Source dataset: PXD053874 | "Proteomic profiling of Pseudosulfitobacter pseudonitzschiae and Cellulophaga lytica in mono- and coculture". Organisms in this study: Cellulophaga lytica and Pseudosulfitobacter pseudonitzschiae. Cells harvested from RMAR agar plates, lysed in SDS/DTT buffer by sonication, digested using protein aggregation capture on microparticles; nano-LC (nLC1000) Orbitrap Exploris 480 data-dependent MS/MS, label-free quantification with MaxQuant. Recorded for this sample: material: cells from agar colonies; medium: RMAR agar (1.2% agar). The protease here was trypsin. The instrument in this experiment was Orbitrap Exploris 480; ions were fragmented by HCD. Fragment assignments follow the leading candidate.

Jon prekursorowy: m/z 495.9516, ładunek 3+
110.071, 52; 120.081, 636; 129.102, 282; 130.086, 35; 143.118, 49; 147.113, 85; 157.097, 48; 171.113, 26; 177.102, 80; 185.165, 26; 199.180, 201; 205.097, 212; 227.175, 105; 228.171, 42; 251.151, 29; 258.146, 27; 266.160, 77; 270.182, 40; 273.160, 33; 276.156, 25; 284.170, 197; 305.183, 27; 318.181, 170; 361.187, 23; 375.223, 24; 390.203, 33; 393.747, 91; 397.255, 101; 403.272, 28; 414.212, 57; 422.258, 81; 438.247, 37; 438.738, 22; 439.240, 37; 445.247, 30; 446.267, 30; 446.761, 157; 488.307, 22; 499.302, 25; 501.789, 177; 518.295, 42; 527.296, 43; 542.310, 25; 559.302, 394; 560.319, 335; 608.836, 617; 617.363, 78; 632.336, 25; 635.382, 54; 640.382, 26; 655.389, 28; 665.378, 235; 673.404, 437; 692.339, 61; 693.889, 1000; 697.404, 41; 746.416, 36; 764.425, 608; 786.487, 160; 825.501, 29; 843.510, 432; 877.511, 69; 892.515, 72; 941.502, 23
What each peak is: 129.102 is a2, 157.097 is b2, 270.182 is b3, 445.247 is y8++, 446.267 is y4, 501.789 is y9++, 559.302 is y10++, 608.836 is y11++, 632.336 is y6, 665.378 is y12++, 693.889 is y13++
Peptide call: VGIVDLTRGELGTR (prob. 99%)
Mods: none | Elemental formula: C63H112N20O21 | Mass error: +1.3 ppm | Share of listed intensity explained: 34% | Cleavages seen: 8 of 13 | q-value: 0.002 | From protein: LmbE family protein (Celly_3144, F0RE06) | Organism: Cellulophaga lytica | Order not shown by the fragments: T7-R8, G9-E10, L11-R14
Probable second peptide in the scan: FGLLYLHK, charge 2, m/z 495.79; its peaks: 147.113 is y1, 205.097 is b2, 284.170 is y2, 318.181 is b3, 397.255 is y3, 560.319 is y4, 673.404 is y5, 786.487 is y6, 843.510 is y7